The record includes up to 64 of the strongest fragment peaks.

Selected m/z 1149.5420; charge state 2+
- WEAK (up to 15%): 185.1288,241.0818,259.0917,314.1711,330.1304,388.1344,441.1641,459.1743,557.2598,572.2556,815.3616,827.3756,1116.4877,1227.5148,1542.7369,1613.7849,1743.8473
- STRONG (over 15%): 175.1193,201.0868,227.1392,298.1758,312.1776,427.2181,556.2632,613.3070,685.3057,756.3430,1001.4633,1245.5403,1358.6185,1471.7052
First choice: (ac)-AIAEEEAALIEDSVSDSVDHR - 0.99
Formula: C95H152N26O40
Mass error: +1.5 ppm
Precursor neutral mass: 2297.069 Da
Stretches of unproven order: A1-I2, S13-V14, S15-D16, S17-D19
Peak assignments:
ion	m/z
y1	175.1193
int. IA	185.1288
int. AE	201.0868
b2	227.1392
int. EE-H2O	241.0818
int. EE	259.0917
b3	298.1758
y2	312.1776
int. IAE	314.1711
int. AEE	330.1304
int. EEE	388.1344
b4	427.2181
int. AEEE	459.1743
b5	556.2632
y5	613.3070
b6	685.3057
b7	756.3430
y7	815.3616
b8	827.3756
y9	1001.4633
y10	1116.4877
y11-H2O	1227.5148
y11	1245.5403
y12	1358.6185
y13	1471.7052
y14	1542.7369
y15	1613.7849

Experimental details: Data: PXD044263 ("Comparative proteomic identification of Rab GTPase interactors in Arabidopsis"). This one is from Arabidopsis thaliana. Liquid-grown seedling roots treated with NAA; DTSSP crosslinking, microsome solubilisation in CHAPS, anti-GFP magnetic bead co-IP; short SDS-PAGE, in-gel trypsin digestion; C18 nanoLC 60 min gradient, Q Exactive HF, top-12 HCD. Recorded for this sample: strain: Col-0; material: roots; treatment: naphthyl acetic acid; dose: 5 µM; time: 3 days after treatment (17 days growth); medium: 0.3x Murashige and Skoog, 1% sucrose, liquid; extract: anti-GFP co-immunoprecipitation of crosslinked microsomes. The digestion used trypsin.